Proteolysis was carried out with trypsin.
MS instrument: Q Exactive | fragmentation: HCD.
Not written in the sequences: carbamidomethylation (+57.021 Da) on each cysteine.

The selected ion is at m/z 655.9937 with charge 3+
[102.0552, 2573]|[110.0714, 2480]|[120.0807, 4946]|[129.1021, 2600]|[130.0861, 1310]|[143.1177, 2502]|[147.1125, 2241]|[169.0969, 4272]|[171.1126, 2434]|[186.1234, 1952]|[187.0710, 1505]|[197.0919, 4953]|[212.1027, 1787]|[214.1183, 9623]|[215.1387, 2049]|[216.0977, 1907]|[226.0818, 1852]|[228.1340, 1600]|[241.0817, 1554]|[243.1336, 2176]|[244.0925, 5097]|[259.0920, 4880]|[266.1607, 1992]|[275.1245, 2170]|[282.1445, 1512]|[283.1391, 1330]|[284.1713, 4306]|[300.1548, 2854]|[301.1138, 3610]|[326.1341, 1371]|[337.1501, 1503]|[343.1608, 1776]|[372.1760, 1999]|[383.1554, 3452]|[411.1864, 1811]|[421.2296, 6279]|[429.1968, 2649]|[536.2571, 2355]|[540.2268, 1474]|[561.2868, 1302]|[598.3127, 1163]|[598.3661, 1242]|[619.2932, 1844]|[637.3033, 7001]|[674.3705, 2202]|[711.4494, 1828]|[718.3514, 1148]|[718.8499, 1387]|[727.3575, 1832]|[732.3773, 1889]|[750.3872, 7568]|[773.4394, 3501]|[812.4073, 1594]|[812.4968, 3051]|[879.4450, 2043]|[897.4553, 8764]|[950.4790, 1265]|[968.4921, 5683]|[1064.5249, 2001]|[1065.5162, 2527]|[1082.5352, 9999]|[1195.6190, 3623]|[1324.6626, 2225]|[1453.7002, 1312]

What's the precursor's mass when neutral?
1964.959 Da. Working: subtract the proton mass 1.00728 from the m/z, then multiply by 3.

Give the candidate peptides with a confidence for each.
1) VNEGLEEINAFLTDHHK, probability 0.99

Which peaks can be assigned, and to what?
imm E = 102.0552, imm H = 110.0714, imm F = 120.0807, y1-H2O = 129.1021, y1-NH3 = 130.0861, internal-GL-CO = 143.1177, y1 = 147.1125, internal-GL = 171.1126, a2 = 186.1234, internal-EG = 187.0710, b2-NH3 = 197.0919, b2 = 214.1183, internal-LT = 215.1387, internal-NE-CO = 216.0977, internal-NE-H2O = 226.0818, internal-IN = 228.1340, internal-EE-H2O = 241.0817, internal-LE = 243.1336, internal-NE = 244.0925, internal-EE = 259.0920, y2-H2O = 266.1607, internal-HH = 275.1245, internal-EGL-H2O = 282.1445, y2 = 284.1713, internal-EGL = 300.1548, internal-NEG = 301.1138, b3-NH3 = 326.1341, b3 = 343.1608, internal-LEE = 372.1760, b4-NH3 = 383.1554, y3 = 421.2296, internal-EGLE = 429.1968, y4 = 536.2571, y10²⁺ = 598.3127, y5-H2O = 619.2932, y5 = 637.3033, y12-H2O²⁺ = 718.3514, y12-H2O²⁺+i = 718.8499, y12²⁺ = 727.3575, y6-H2O = 732.3773, y6 = 750.3872, y14²⁺ = 812.4073, y7-H2O = 879.4450, y7 = 897.4553, y8-H2O = 950.4790, y8 = 968.4921, y9-H2O = 1064.5249, y9-NH3 = 1065.5162, y9 = 1082.5352, y10 = 1195.6190, y11 = 1324.6626, y12 = 1453.7002

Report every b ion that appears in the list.
b2 and b3.